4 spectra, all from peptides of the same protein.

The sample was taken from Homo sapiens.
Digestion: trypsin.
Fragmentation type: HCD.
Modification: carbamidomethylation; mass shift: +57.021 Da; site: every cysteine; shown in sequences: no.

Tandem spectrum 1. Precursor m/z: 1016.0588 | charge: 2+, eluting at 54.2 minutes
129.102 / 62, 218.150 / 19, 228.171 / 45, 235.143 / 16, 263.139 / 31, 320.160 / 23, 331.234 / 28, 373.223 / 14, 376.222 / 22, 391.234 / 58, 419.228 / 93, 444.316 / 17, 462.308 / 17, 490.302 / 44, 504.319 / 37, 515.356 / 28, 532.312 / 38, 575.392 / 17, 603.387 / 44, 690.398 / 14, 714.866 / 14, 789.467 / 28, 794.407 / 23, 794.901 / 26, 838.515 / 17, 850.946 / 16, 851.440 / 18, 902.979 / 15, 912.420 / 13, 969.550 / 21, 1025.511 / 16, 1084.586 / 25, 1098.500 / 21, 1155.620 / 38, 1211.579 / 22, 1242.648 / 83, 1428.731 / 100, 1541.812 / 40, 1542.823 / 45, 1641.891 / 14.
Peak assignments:
mz,ion
218.15,y(2) +AK
331.23,y(3) +L
444.32,y(4) +L
515.36,y(5) +A
838.52,y(8) +SHV
969.55,y(9) +M
1084.59,y(10) +D
1155.62,y(11) +A
1242.65,y(12) +S
1428.73,y(13) +W
714.87,y(13) 2+
1541.81,y(14) +I
228.17,b(2) +VK
391.23,b(3) +Y
490.30,b(4) +V
603.39,b(5) +I
789.47,b(6) +W
794.41,b(14) 2+
850.95,b(15) 2+ +L
129.10,y(1)-H2O
373.22,b(3)-H2O
462.31,a(4)
575.39,a(5)
235.14,internal YV-CO
263.14,internal YV
376.22,internal YVI
504.32,internal KYVI
851.44,b(15) 2+ isotope
1542.82,y(14) isotope
Best candidate: VKYVIWSADMSHVALLAK
ID confidence: 0.99

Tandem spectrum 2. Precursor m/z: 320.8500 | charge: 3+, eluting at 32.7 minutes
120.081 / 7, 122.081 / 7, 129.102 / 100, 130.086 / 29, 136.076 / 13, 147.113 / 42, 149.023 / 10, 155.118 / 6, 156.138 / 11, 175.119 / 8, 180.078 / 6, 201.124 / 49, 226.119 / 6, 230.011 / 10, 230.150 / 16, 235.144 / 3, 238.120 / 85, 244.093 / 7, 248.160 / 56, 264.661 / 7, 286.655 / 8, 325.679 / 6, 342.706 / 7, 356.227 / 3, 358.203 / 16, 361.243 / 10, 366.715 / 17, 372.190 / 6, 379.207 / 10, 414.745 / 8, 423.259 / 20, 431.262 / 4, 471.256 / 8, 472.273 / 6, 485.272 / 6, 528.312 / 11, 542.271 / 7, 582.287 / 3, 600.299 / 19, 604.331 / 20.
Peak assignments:
mz,ion
147.11,y(1) +K
248.16,y(2) +T
361.24,y(3) +I
604.33,y(5) +NE
366.72,y(6) 2+ +K
423.26,y(7) 2+ +L
471.26,b(4)
600.30,b(5) +E
129.10,y(1)-H2O
130.09,y(1)-NH3
230.15,y(2)-H2O
472.27,y(4)-H2O
358.20,y(6)-NH3 2+
414.75,y(7)-NH3 2+
582.29,b(5)-H2O
201.12,a(2)
244.09,internal NE
356.23,internal LKN
372.19,internal KNE
485.27,internal LKNE
Best candidate: N(deam)LKNEITK
ID confidence: 0.99

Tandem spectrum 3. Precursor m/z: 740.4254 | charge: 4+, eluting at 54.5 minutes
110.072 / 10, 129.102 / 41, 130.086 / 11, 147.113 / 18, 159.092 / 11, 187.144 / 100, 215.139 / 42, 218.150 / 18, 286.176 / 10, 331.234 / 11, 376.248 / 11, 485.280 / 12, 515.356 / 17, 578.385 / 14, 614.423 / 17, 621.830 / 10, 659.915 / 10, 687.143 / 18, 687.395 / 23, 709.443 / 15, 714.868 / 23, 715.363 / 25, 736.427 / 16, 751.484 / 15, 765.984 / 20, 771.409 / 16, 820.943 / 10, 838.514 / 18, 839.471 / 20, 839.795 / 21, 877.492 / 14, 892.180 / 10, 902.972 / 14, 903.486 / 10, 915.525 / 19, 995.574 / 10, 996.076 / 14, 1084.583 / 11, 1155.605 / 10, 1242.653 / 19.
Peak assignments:
mz,ion
147.11,y(1) +K
218.15,y(2) +A
331.23,y(3) +L
515.36,y(5) +AL
614.42,y(6) +V
751.48,y(7) +H
376.25,y(7) 2+
838.51,y(8) +S
485.28,y(9) 2+ +M
1084.58,y(10) +D
1242.65,y(12) +SA
621.83,y(12) 2+
714.87,y(13) 2+ +W
771.41,y(14) 2+ +I
820.94,y(15) 2+ +V
915.53,y(25) 3+
215.14,b(2) +TL
286.18,b(3) +A
659.92,b(12) 2+
709.44,b(13) 2+ +V
765.98,b(14) 2+ +I
995.57,b(18) 2+
129.10,y(1)-H2O
130.09,y(1)-NH3
187.14,a(2)
110.07,imm(H)
159.09,imm(W)
715.36,y(13) 2+ isotope
996.08,b(18) 2+ isotope
Best candidate: TLASVKISKVKYVIWSADMSHVALLAK
ID confidence: 0.99

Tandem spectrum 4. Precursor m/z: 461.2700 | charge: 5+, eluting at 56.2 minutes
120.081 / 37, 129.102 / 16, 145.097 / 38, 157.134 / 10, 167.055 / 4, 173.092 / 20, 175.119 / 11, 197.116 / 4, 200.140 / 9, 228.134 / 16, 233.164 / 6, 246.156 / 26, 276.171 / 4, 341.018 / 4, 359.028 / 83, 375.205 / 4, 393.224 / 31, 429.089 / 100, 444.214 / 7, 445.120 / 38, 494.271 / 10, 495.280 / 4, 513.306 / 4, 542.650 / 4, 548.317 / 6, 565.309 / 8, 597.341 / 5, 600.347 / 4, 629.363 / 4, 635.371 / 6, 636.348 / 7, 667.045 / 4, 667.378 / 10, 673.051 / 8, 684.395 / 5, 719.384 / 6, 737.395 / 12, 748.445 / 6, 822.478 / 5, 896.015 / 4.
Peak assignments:
mz,ion
175.12,y(1) +R
246.16,y(2) +A
393.22,y(3) +F
197.12,y(3) 2+
494.27,y(4) +T
565.31,y(5) +A
636.35,y(6) +A
737.40,y(7) +T
684.40,y(12) 2+
748.45,y(13) 2+ +K
548.32,y(14) 3+ +F
597.34,y(15) 3+ +F
673.05,y(17) 3+ +NL
173.09,b(2) +TA
513.31,b(5) +LNL
719.38,y(7)-H2O
896.02,b(16)-H2O 2+
145.10,a(2)
200.14,internal LN-CO
228.13,internal LN
276.17,internal FK
375.21,internal NLF
120.08,imm(F)
Best candidate: TALNLFFKLKNFKTAATFAR
ID confidence: 0.90

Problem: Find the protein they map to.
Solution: Coatomer subunit alpha (COPA, P53621).

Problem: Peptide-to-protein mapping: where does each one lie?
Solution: NLKNEITK (439-446), TLASVKISKVKYVIWSADMSHVALLAK (482-508), VKYVIWSADMSHVALLAK (491-508), TALNLFFKLKNFKTAATFAR (1107-1126).

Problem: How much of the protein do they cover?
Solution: 55 of 1224 residues covered (4%).